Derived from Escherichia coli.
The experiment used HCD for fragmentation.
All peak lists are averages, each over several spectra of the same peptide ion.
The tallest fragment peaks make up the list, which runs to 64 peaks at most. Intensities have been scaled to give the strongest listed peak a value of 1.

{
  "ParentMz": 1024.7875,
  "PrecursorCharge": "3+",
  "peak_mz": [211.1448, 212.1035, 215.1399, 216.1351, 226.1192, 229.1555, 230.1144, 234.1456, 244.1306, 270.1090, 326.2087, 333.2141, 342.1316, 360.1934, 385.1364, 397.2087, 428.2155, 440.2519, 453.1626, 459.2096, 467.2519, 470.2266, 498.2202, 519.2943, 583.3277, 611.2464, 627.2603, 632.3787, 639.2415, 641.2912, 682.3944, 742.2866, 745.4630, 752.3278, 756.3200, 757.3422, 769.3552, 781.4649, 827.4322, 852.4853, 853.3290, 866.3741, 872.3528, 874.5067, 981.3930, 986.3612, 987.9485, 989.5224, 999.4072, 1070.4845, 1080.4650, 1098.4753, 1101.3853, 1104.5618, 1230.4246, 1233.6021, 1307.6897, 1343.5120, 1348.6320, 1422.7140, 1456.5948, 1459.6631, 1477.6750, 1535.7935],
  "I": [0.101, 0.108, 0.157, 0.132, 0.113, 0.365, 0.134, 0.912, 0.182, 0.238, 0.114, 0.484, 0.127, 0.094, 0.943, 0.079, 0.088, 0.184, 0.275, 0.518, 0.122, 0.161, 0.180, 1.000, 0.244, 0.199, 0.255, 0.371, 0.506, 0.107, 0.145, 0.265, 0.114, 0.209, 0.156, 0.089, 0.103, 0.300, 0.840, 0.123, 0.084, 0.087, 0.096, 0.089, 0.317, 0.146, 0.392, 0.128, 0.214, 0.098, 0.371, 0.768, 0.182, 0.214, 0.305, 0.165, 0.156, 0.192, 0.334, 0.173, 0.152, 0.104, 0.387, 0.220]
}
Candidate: QPEDWLDDVPGDDIEDEDDEIIWVSK, high
PTMs: none | Bond coverage: 14 of 25 | Source protein: Dual-action ribosomal maturation protein DarP (darP, P0A8X0) | Protein positions: 4-29 | Order not shown by the fragments: Q1-P2, E3-L6, P10-I14, S25-K26
Identified fragments:
y(2)-H2O 216.1351
b(2) 226.1192
y(2) 234.1456
int PGD 270.1090
y(3) 333.2141
int PED 342.1316
int PGDD 385.1364
b(4)-NH3 453.1626
int PGDDI 498.2202
y(4) 519.2943
int PGDDIE 627.2603
y(5) 632.3787
b(5)-NH3 639.2415
int PEDWL 641.2912
y(6) 745.4630
b(6)-NH3 752.3278
int PEDWLD 756.3200
b(6) 769.3552
b(7)-H2O 866.3741
y(7) 874.5067
b(8)-H2O 981.3930
y(17)++ 987.9485
b(8) 999.4072
a(9) 1070.4845
b(9)-H2O 1080.4650
b(9) 1098.4753
y(9) 1104.5618
y(10) 1233.6021
y(11) 1348.6320
y(12)-H2O 1459.6631
y(12) 1477.6750